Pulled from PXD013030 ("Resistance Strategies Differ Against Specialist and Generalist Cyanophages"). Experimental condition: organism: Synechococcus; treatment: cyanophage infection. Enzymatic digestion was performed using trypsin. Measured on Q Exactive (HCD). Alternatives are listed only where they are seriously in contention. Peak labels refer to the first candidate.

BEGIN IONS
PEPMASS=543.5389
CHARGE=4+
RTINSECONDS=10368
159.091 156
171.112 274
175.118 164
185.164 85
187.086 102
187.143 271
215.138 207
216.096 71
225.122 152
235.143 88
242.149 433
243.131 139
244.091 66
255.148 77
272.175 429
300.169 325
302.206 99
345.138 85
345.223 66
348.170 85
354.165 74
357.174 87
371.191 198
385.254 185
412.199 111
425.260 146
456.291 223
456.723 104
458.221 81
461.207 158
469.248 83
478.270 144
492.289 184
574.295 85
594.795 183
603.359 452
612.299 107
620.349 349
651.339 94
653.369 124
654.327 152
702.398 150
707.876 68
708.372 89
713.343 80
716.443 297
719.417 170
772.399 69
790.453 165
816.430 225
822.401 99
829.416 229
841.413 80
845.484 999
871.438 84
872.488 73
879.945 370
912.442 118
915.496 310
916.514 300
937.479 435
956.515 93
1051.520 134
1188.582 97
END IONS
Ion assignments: 175.118 y1 | 425.260 y3 | 654.327 y5 | 937.479 y8 | 469.248 y8++ | 1051.520 y9 | 1188.582 y10 | 594.795 y10++ | 651.339 y11++ | 707.876 y12++ | 772.399 y13++ | 829.416 y14++ | 879.945 y15++ | 300.169 b2 | 816.430 b14++ | 412.199 y7-NH3++ | 871.438 y15-NH3++ | 272.175 a2 | 385.254 a3 | 345.138 TNE internal | 357.174 NEI internal | 458.221 ITNE internal | 159.091 imm W | 708.372 y12++ isotope
Peptide: IWITNEIIHNPSVNDHLR
P(correct): 0.85
Close rivals: LWITNEIIHNPSVNDHLR, 0.10
These differ only by I and L, which have the same mass.
PTMs: none
Elemental formula: C97H151N29O28
Precursor mass error: -0.8 ppm
Explained intensity: 36%
Backbone bonds with an ion: 13 of 17
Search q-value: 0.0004
Order taken from the database: I1-W2, P11-V13, H16-L17